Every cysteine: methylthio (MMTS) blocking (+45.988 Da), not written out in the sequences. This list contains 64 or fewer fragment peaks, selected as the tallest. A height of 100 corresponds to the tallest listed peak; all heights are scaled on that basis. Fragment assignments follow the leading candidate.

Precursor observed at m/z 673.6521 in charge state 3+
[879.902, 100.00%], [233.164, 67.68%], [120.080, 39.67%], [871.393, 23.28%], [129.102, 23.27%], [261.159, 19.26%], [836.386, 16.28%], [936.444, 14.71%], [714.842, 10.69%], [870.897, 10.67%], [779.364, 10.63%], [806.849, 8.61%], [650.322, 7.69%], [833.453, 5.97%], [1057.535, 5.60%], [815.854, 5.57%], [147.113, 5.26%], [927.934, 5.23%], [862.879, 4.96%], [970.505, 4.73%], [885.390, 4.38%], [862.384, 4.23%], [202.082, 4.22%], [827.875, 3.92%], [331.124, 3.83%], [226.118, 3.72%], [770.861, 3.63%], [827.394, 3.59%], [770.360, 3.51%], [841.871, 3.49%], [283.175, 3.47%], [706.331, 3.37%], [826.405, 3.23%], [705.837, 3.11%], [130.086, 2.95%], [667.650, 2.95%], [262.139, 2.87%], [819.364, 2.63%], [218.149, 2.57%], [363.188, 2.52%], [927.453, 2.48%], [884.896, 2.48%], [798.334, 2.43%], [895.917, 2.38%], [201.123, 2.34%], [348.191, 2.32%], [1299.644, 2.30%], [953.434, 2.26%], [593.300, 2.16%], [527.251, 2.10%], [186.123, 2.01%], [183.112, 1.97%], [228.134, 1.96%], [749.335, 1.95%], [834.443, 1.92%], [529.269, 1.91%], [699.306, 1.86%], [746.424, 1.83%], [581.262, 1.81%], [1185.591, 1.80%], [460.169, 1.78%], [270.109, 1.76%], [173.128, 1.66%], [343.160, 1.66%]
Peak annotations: 147.113 (y1 +K), 262.139 (y2 +D), 363.188 (y3 +T), 833.453 (y7), 970.505 (y8 +H), 1057.535 (y9 +S), 529.269 (y9^2+), 1185.591 (y10 +Q), 593.300 (y10^2+), 1299.644 (y11 +N), 650.322 (y11^2+), 714.842 (y12^2+ +E), 779.364 (y13^2+ +E), 836.386 (y14^2+ +N), 879.902 (y15^2+ +S), 936.444 (y16^2+ +L), 261.159 (b2 +FL), 348.191 (b3 +S), 129.102 (y1-H2O), 130.086 (y1-NH3), 705.837 (y12-H2O^2+), 706.331 (y12-NH3^2+), 770.360 (y13-H2O^2+), 827.875 (y14-NH3^2+), 871.393 (y15-NH3^2+), 870.897 (b15-NH3^2+), 233.164 (a2), 667.650 (parent-H2O^3+), 173.128 (internal LS-CO), 183.112 (internal LS-H2O), 201.123 (internal LS), 202.082 (internal SN), 331.124 (internal SNE), 460.169 (internal SNEE), 120.080 (Imm-F), 770.861 (y13-H2O^2+ M+1)
Interpretation: FLSNEENQSHSNRLTDK, 99%
Mods: none | Mass error: -5.4 ppm | Bond coverage: 13 of 16 | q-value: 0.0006 | Observed mass: 2017.934 Da

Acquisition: Protease: trypsin. The experiment used HCD for fragmentation.